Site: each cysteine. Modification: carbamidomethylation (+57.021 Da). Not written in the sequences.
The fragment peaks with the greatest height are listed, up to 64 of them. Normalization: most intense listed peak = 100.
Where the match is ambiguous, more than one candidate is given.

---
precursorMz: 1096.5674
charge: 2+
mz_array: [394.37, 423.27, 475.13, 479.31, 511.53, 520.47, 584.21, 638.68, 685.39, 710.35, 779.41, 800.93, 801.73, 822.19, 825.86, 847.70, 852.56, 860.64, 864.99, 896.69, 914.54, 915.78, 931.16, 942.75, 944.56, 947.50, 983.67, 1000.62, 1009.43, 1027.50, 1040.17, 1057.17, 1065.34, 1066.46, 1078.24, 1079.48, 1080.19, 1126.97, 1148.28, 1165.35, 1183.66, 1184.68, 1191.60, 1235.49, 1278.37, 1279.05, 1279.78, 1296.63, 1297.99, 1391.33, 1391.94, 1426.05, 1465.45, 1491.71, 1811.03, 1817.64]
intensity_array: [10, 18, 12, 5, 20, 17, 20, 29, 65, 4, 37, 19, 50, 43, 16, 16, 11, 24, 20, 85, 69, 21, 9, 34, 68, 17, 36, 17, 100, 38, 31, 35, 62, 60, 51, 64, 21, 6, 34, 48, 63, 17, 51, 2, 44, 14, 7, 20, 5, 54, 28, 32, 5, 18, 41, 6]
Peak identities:
mz,ion
914.54,y7
1027.50,y8
1183.66,y10
1296.63,y11
1811.03,y16
511.53,b5
1009.43,b10
1391.94,b14
1279.78,y11-NH3
1184.68,y10 iso1
Putative peptide: (+26)-VANAESLNAIGVLIYM(ox)DQTK, 85%
Intensity explained: 23%
Protein: Transferrin receptor protein 1 (TFRC, P02786)

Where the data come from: The sample is from Homo sapiens. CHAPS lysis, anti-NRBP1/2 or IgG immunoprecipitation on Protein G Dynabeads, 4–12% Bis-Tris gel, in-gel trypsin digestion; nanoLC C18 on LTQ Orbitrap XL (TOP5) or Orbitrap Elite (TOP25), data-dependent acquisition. Sample conditions: strain: MCF-7; material: cells; extract: immunoprecipitate, in-gel trypsin digest. The proteins had been digested by trypsin. Fragment tolerance: 0.5 m/z.